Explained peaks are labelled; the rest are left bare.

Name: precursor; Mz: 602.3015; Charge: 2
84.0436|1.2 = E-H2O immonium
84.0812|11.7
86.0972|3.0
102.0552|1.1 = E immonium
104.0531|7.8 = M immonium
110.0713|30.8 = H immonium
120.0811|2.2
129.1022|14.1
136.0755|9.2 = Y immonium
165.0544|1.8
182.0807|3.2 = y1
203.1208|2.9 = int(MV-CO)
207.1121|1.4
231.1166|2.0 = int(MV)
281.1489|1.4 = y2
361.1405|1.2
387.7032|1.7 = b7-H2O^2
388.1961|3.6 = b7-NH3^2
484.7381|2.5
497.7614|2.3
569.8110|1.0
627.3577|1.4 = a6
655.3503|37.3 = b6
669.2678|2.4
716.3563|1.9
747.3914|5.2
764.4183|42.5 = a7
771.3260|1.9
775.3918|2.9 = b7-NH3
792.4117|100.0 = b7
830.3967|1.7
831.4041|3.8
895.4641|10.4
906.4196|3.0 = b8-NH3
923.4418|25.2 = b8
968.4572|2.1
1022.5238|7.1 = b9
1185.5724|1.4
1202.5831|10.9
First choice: RVVEGNHMVY, 0.90
Mods: none
Chemical formula: C52H82N16O15S
Matched intensity: 77%
Bonds covered: 4 of 9
Protein match: Cytohesin-2 (CYTH2, Q99418)
Species: Homo sapiens
Neutral mass: 1202.588 Da
Order not shown by the fragments: R1-N6

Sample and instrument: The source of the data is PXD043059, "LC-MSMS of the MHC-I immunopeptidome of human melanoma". Sample: Homo sapiens. Sample conditions: extract: MHC class I immunoprecipitated peptides. Digestion enzyme: none used. The data come from orbitrap.